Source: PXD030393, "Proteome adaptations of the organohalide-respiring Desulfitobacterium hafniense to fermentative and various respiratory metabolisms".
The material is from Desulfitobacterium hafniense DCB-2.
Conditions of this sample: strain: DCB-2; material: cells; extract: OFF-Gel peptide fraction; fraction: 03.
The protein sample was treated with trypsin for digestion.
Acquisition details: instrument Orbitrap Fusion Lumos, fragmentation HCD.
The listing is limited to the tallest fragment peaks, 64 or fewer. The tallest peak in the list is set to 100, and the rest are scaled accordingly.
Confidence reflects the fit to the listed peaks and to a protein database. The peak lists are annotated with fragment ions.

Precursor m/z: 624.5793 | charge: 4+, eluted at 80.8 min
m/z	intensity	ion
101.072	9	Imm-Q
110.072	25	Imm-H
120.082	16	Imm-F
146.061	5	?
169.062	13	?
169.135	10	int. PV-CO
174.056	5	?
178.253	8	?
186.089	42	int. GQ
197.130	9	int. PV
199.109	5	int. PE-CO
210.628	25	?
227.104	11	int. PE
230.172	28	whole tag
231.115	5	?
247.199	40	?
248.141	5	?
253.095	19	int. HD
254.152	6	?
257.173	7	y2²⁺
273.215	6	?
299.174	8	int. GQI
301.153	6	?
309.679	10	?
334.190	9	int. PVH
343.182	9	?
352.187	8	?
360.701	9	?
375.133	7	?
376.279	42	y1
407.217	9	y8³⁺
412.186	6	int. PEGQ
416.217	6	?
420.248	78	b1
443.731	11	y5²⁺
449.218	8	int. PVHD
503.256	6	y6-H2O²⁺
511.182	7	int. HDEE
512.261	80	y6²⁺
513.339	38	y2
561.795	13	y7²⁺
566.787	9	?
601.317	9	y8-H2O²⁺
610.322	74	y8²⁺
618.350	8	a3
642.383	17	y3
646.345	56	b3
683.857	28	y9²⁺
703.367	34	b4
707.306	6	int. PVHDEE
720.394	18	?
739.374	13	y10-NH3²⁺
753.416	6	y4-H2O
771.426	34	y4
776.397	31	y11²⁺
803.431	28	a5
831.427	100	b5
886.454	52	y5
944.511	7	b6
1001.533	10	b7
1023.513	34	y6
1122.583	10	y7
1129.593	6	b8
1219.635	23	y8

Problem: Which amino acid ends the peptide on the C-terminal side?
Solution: Lysine, K.

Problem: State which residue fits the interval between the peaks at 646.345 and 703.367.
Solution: Gap of 57.022 observed, consistent with residue mass 57.021 for glycine (G).

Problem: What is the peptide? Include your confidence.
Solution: (tmt)-W(kyn)PEGQIGQFPVHDEEHK(tmt)
Certainty: 0.90
Competing matches: -